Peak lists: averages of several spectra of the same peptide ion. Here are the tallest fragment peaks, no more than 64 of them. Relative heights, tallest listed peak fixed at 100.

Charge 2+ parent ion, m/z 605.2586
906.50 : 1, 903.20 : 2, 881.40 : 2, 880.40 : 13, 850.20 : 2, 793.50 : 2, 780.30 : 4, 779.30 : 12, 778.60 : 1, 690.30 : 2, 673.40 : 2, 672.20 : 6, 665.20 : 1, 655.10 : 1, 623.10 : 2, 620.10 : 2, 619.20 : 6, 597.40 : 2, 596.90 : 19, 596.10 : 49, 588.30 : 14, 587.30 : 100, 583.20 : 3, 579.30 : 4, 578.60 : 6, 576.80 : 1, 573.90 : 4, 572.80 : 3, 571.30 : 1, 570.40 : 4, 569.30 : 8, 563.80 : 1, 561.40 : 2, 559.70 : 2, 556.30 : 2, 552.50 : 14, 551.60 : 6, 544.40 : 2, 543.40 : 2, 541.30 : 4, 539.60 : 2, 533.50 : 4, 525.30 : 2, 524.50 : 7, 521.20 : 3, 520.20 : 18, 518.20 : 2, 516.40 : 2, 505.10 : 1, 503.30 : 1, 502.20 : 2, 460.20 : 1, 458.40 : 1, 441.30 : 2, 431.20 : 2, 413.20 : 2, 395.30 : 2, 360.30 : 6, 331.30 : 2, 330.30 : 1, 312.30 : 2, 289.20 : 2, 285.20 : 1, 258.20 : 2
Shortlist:
- GSGQTC(+57.02)VC(+57.02)ANR (prob. 99%)
Molecular formula: C44H76N18O18S2
Calculated monoisotopic mass: 1208.5026 Da
Intensity explained: 32%
Organism: Schizosaccharomyces pombe
Order not fixed by the main ion series: G1-Q4, A9-R11
Fragment annotation: precursor-H2O^2 (596.10), y(4) (520.20), y(7) (880.40), y(6) (779.30), y(5) (619.20), b(7)-H2O (672.20), y(3) (360.30), y(6) 13C (780.30), y(4) 13C (521.20), y(7) 13C (881.40), b(5)-H2O (413.20), y(5) 13C (620.10)

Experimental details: In terms of species, the sample is from Schizosaccharomyces pombe. MS2 fragmentation method: CID. Fragment masses are of low resolution, good to about 0.5 m/z.